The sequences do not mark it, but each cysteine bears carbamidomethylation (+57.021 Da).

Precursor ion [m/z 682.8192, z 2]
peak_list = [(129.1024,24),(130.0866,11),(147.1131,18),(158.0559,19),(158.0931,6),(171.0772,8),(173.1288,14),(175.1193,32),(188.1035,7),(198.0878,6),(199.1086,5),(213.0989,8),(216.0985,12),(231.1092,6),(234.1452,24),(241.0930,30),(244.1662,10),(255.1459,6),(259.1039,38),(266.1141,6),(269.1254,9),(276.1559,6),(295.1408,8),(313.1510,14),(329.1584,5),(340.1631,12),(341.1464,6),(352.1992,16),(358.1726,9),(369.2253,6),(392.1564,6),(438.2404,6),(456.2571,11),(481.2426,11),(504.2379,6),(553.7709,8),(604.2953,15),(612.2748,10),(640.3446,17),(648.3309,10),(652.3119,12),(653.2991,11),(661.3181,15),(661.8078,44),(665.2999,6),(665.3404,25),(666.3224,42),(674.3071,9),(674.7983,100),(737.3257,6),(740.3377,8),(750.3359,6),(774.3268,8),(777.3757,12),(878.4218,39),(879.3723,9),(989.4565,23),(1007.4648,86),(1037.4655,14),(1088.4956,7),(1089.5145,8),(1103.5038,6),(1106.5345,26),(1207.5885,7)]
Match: (carb)-NTVETEREESK, very high
PTMs: carbamylation on the N-terminus
Elemental formula: C53H89N17O25
Calculated monoisotopic mass: 1363.6216 Da
Precursor mass error: +1.7 ppm
Matched intensity: 44%
Protein's organism: Homo sapiens
Neutral mass: 1363.624 Da
Residues the ladder does not order: R7-E9
Interpreted peaks: y1-H2O 129.1024 | y1-NH3 130.0866 | y1 147.1131 | b1 158.0559 | a2 231.1092 | y2 234.1452 | b2-H2O 241.0930 | b2 259.1039 | b3-H2O 340.1631 | b3-NH3 341.1464 | b3 358.1726 | y8++ 504.2379 | y9++ 553.7709 | y10++ 604.2953 | y5 648.3309 | parent-NH3++ 674.3071 | y6 777.3757 | y7 878.4218 | y8-H2O 989.4565 | y8 1007.4648 | y9-NH3 1089.5145 | y9 1106.5345 | y10 1207.5885

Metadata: The sample originates from Homo sapiens. Sample details: clinical group: histologically normal; time: adult; material: CD4+ T cells; extract: basic reversed-phase peptide fractionation; method: basic reversed-phase fractionation, LTQ Orbitrap Elite; fraction: 15. Protein digestion was performed with trypsin. Fragmentation: HCD.